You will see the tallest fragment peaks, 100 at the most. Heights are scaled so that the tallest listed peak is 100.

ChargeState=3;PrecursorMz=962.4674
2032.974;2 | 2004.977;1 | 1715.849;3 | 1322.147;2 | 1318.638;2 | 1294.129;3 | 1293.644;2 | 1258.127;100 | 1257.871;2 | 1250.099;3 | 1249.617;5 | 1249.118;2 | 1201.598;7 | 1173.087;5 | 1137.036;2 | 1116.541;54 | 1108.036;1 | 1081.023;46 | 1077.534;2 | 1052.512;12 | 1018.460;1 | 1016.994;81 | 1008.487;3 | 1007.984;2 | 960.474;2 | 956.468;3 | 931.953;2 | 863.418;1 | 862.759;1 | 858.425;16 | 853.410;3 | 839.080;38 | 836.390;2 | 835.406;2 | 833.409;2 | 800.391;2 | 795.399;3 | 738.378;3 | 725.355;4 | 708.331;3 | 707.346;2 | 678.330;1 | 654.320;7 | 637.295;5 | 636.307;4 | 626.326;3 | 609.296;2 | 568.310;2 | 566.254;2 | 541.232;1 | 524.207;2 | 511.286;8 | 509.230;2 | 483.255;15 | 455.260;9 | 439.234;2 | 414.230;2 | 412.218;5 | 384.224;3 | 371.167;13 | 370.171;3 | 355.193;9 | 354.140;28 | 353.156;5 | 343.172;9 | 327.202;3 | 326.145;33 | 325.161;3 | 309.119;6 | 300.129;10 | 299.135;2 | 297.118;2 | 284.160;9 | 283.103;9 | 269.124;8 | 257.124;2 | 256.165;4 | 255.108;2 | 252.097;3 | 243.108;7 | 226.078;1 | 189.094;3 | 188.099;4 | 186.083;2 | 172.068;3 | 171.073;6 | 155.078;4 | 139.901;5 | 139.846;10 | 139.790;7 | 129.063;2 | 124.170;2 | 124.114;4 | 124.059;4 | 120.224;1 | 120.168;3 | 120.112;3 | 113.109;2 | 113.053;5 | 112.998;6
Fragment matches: 226.078 [b3-NH3], 243.108 [b3], 283.103 [b4-NH3], 284.160 [y3-NH3], 299.135 [internal QGP(+15.99)], 300.129 [b4], 343.172 [a5], 353.156 [b5-H2O], 354.140 [b5-NH3], 370.171 [internal SGPQ], 371.167 [b5], 412.218 [internal P(+15.99)GIAG], 414.230 [y4], 483.255 [internal P(+15.99)GIAGA], 511.286 [y5], 524.207 [b7-NH3], 541.232 [b7], 568.310 [y6], 626.326 [a8], 636.307 [b8-H2O], 637.295 [b8-NH3], 654.320 [b8], 707.346 [b9-H2O], 708.331 [b9-NH3], 725.355 [b9], 738.378 [y8], 795.399 [y9], 835.406 [b11-H2O], 836.390 [b11-NH3], 853.410 [b11], 858.425 [y19++], 931.953 [y20++], 956.468 [precursor-H2O+++], 960.474 [y21++], 1007.984 [y22-H2O++], 1008.487 [y22-NH3++], 1016.994 [y22++], 1052.512 [y23++], 1077.534 [y12], 1081.023 [y24++], 1108.036 [y25-NH3++], 1116.541 [y25++], 1173.087 [y26++], 1201.598 [y27++], 1249.118 [y28-H2O++], 1249.617 [y28-NH3++], 1258.127 [y28++], 1293.644 [y29++], 1318.638 [y15], 1322.147 [y30++], 1715.849 [y19], 2032.974 [y22]
Best match: GANGAP(+15.99)GIAGAP(+15.99)GFP(+15.99)GARGPSGPQGP(+15.99)GGPP(+15.99)GPK
Probability: 70%
Alternatives: -
Observed mass: 2884.380 Da

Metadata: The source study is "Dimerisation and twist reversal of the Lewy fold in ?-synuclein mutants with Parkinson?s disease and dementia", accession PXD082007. In terms of species, the sample is from Homo sapiens. Recorded for this sample: material: brain; extract: sarkosyl-insoluble fraction; method: label-free LC-MS/MS, Q Exactive Plus. Digestion protease: trypsin. MS/MS fragmentation: HCD.